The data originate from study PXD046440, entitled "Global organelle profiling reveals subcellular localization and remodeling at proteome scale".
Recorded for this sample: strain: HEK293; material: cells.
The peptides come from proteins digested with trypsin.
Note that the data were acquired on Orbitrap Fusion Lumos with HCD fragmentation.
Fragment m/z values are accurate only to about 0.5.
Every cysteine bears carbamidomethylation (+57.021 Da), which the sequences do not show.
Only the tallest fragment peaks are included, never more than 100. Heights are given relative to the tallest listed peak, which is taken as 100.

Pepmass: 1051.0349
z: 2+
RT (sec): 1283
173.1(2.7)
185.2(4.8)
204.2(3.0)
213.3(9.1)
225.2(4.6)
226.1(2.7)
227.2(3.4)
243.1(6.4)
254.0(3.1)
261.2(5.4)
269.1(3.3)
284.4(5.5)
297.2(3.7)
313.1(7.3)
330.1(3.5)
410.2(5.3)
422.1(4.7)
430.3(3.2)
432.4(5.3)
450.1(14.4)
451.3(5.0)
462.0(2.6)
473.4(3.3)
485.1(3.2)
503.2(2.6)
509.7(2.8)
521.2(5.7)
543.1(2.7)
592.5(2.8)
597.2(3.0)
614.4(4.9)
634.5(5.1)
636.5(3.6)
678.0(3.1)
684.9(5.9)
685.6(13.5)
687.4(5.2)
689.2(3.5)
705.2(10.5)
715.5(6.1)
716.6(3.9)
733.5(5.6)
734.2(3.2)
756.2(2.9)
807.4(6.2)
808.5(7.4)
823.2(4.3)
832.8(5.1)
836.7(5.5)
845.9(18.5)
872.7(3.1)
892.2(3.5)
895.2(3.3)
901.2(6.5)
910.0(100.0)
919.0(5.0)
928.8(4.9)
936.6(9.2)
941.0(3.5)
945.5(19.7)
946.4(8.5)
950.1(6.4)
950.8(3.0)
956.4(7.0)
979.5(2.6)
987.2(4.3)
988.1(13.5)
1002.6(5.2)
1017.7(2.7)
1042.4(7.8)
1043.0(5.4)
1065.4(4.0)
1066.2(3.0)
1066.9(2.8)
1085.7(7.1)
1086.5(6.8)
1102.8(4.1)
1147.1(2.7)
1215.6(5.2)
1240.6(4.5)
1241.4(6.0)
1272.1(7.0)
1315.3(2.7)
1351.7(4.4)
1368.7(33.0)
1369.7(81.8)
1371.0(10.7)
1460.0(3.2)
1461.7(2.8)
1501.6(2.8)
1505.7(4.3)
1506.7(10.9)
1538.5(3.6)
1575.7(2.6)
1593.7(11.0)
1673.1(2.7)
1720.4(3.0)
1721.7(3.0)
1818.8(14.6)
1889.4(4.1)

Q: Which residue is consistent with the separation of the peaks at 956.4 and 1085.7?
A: Subtraction gives 129.3, which matches the residue mass of glutamate (E) (129.0).

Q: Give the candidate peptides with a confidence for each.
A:
1. VLAPGASHPGEEEGARLPEGK: 0.99

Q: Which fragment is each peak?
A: 185.2 = a2, 204.2 = y2, 213.3 = b2, 284.4 = b3, 430.3 = y4, 636.5 = y12^2+, 715.5 = b8-H2O, 733.5 = b8, 956.4 = y9, 1085.7 = y10, 1351.7 = y13-NH3, 1368.7 = y13, 1575.7 = y15-NH3